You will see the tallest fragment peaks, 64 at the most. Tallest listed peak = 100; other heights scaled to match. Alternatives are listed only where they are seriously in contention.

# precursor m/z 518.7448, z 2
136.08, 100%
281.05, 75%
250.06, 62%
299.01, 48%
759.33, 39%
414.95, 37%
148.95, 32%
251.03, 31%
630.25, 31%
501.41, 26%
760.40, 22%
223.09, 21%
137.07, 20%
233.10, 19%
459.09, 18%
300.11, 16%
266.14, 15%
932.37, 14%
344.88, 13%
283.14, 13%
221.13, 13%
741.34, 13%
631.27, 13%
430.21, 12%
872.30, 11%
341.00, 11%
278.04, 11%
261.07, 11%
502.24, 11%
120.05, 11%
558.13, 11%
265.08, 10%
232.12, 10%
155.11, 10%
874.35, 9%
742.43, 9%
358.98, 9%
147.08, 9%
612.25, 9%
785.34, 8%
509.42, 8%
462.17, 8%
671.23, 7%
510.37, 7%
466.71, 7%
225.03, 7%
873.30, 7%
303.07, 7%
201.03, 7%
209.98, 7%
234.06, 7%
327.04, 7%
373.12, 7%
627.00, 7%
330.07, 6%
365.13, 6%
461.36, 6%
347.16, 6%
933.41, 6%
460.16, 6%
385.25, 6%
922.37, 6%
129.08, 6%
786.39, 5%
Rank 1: NYEEAFQK[Label:13C(6)15N(2)]
Confidence: confident
Mods: a heavy SILAC label on K8
Chemical formula: C40[13C]6H65N9[15N]2O16
Calculated monoisotopic mass: 1035.4753 Da
From protein: Carbamoyl phosphate synthase arginine-specific large chain (CPA2, P03965)
Position in protein: 407-414
Taxon: Saccharomyces cerevisiae
Order not fixed by the main ion series: E4-A5
Peak identities:
mz,ion
120.05,immonium F
136.08,immonium Y
155.11,y1
250.06,a2
261.07,b2-NH3
265.08,y2-H2O
266.14,y2-NH3
278.04,b2
283.14,y2
430.21,y3
612.25,y5-H2O
630.25,y5
631.27,y5 isotope
741.34,y6-H2O
759.33,y6
760.40,y6 isotope
922.37,y7

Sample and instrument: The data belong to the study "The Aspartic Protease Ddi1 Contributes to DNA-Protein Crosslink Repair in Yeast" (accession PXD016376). Derived from Saccharomyces cerevisiae. The study asks whether the conserved aspartic protease Ddi1 helps repair DNA-protein crosslinks in budding yeast. Chromatin from yeast lacking WSS1 and DDI1, complemented with either wild-type DDI1 or the protease-dead ddi1-D220A and treated with hydroxyurea, was compared by SILAC proteomics. Protease for the digest: trypsin. Mass spectrometer: Orbitrap Fusion. Fragmentation method: HCD. MS2 resolution: low (0.5 m/z tolerance).